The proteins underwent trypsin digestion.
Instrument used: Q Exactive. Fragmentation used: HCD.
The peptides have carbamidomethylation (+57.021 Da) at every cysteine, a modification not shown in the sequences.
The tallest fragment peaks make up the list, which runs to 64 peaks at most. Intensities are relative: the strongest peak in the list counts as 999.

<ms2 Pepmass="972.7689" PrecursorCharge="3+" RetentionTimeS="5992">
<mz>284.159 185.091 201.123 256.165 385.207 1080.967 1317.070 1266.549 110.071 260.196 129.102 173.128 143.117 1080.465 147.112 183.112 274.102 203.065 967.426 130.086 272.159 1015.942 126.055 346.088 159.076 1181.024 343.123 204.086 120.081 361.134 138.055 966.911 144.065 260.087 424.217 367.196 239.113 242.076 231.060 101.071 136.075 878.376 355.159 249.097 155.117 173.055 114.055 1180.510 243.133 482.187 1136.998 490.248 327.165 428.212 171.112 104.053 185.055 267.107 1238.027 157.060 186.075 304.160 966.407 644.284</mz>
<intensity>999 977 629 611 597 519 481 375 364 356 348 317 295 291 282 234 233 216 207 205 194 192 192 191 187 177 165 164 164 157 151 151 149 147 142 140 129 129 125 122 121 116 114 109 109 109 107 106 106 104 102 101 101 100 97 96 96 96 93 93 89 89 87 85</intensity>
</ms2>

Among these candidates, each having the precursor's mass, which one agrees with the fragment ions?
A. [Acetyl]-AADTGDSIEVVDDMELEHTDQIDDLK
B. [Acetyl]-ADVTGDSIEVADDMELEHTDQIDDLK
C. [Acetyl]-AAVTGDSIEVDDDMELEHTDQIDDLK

C: [Acetyl]-AAVTGDSIEVDDDMELEHTDQIDDLK.

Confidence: 99%
Explained peaks:
147.112  y1
260.196  y2
490.248  y4
966.407  y16 2+
1015.942  y17 2+
1080.465  y18 2+
1136.998  y19 2+
1180.510  y20 2+
1238.027  y21 2+
1266.549  y22 2+
1317.070  y23 2+
878.376  y23 3+
114.055  b1
185.091  b2
284.159  b3
385.207  b4
644.284  b7
129.102  y1-H2O
130.086  y1-NH3
367.196  b4-H2O
424.217  b5-H2O
256.165  a3
143.117  AV-CO internal
159.076  TG internal
171.112  AV internal
173.055  GD internal
173.128  VT-CO internal
183.112  VT-H2O internal
185.055  DS-H2O internal
201.123  VT internal
203.065  DS internal
231.060  DD internal
239.113  HT internal
242.076  GDS-H2O internal
243.133  IE internal
249.097  EH-H2O internal
260.087  GDS internal
267.107  EH internal
272.159  AVT internal
274.102  TGD internal
346.088  DDD internal
361.134  TGDS internal
101.071  immonium Q
104.053  immonium M
110.071  immonium H
966.911  y16 2+ M+1
1080.967  y18 2+ M+1